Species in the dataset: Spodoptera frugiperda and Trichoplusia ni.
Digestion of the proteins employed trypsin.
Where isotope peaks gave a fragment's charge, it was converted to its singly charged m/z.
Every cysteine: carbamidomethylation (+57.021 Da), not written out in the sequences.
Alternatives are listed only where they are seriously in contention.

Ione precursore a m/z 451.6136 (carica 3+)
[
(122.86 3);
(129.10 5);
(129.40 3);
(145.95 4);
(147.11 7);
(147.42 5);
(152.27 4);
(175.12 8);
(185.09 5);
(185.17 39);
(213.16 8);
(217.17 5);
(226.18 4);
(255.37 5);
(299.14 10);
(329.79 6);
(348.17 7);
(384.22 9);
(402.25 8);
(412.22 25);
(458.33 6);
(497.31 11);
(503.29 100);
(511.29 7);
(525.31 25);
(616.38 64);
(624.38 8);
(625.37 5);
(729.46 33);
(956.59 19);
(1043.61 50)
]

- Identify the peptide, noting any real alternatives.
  {"VLPSGGLLITNLR": 0.99}

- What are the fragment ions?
  175.12 y1; 185.09 int(PS); 185.17 a2; 213.16 b2; 299.14 int(PSGG); 402.25 y3; 412.22 int(PSGGL); 503.29 y4; 511.29 b6; 525.31 int(PSGGLL); 616.38 y5; 729.46 y6; 956.59 y9; 1043.61 y10

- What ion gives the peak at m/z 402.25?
  Identity of m/z 402.25: y3 - the last 3 residues (NLR), charge 1+.

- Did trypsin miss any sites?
  It has none.

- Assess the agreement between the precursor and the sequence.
  +0.2 ppm, based on a calculated m/z of 451.6135.

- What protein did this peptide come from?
  Neural/ectodermal development factor IMP-L2-like (LOC113505608, A0A7E5WV81, Trichoplusia ni), residues 216 to 228.